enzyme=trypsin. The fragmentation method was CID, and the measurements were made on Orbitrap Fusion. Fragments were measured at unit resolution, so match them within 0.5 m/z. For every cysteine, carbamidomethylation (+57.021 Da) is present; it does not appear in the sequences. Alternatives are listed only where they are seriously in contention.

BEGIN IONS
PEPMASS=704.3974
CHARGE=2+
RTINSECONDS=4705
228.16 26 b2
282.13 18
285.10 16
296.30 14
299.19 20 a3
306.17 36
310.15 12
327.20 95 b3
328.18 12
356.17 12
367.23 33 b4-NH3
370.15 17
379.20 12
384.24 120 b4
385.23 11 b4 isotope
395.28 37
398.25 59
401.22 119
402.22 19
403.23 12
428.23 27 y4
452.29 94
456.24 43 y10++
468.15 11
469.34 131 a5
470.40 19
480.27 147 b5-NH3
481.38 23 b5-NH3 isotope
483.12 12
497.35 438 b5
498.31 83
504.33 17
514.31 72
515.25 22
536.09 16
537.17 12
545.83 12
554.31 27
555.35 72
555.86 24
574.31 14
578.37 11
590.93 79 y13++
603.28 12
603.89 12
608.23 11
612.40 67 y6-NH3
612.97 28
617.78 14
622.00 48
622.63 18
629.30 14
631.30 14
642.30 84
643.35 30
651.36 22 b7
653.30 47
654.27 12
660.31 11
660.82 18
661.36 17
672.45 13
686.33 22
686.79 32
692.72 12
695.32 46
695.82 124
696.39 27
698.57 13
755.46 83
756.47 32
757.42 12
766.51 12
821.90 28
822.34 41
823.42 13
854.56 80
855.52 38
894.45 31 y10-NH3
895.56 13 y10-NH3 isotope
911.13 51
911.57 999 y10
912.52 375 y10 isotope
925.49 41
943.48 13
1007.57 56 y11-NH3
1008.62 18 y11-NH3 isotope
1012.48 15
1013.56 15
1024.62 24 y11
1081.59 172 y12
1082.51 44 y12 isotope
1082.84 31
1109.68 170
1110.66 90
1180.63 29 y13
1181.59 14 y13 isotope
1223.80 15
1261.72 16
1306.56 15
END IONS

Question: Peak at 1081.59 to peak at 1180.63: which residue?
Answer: The residue mass of valine (V) is 99.07, which matches the gap of 99.04.

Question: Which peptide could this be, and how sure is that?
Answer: NLVGIPGGANSPLAK
Conf.: 98%